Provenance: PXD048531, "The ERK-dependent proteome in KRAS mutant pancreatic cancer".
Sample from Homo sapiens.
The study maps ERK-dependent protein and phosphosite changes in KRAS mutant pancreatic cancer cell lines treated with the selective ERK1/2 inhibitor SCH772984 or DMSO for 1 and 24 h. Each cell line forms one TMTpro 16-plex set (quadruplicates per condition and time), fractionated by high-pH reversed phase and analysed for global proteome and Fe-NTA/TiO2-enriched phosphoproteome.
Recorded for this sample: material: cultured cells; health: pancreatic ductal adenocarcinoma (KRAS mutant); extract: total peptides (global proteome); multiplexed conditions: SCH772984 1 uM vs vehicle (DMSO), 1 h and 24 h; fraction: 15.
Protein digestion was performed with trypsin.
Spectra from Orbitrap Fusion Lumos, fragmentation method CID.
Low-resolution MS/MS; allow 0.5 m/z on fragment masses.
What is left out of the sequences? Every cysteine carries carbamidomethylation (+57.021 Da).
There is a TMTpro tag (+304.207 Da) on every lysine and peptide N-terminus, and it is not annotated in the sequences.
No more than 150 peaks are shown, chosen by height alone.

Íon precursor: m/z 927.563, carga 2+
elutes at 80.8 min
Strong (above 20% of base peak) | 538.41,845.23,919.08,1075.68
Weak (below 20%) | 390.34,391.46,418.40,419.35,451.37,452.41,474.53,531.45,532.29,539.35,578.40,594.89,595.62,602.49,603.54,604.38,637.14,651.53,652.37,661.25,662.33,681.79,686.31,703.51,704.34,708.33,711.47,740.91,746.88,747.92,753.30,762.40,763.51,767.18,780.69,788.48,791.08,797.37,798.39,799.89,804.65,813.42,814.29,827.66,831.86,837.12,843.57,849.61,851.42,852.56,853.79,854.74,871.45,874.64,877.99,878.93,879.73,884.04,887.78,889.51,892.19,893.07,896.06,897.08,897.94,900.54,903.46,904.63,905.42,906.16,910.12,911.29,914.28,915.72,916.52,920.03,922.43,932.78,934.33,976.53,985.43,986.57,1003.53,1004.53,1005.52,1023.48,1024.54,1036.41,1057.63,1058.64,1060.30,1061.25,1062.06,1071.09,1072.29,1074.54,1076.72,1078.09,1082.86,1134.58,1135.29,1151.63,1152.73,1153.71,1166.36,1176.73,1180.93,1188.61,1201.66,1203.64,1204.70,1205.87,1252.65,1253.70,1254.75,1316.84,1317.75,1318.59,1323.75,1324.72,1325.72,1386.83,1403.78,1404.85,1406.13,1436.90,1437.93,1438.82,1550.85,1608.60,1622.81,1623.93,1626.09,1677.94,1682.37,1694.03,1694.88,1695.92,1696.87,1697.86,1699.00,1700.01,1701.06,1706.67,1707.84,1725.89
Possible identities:
- LLATQTAAELSK [0.99]
Calculated mass: 1853.1119 Da
Intensity explained: 20%
Bonds covered: 9 of 11
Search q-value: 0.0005
Organism: Homo sapiens
Neutral mass: 1853.111 Da
Peak identities: 390.34 is a_1; 418.40 is b_1; 419.35 is b_1 isotope; 451.37 is y_1; 452.41 is y_1 isotope; 531.45 is b_2; 532.29 is b_2 isotope; 538.41 is y_2; 539.35 is y_2 isotope; 602.49 is b_3; 603.54 is b_3 isotope; 651.53 is y_3; 652.37 is y_3 isotope; 703.51 is b_4; 704.34 is b_4 isotope; 763.51 is y_4-NH3; 780.69 is y_4; 932.78 is b_6; 986.57 is b_7-NH3; 1057.63 is b_8-NH3; 1058.64 is b_8-NH3 isotope; 1151.63 is y_8; 1203.64 is b_9; 1316.84 is b_10; 1323.75 is y_10; 1403.78 is b_11